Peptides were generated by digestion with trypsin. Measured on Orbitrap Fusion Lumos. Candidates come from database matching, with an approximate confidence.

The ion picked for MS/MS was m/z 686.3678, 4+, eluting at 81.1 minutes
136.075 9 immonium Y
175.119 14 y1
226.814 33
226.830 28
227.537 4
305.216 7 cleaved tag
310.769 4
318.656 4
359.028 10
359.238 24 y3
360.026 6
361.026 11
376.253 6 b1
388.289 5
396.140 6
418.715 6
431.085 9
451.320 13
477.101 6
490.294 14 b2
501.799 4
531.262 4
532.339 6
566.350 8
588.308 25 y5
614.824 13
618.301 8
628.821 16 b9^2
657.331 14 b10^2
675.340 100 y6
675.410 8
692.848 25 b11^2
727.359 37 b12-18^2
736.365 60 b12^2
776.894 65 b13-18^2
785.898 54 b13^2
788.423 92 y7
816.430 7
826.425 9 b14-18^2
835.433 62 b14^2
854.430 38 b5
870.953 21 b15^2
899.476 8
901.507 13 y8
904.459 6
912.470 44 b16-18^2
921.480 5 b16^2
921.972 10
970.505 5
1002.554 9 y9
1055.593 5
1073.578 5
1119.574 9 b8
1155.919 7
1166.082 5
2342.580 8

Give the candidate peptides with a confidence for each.
(+304.21)-ANYSNPPAHGASVVATILSNDALR 99%

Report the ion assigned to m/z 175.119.
It is y1 at m/z 175.119: the last residue (R), charge 1+.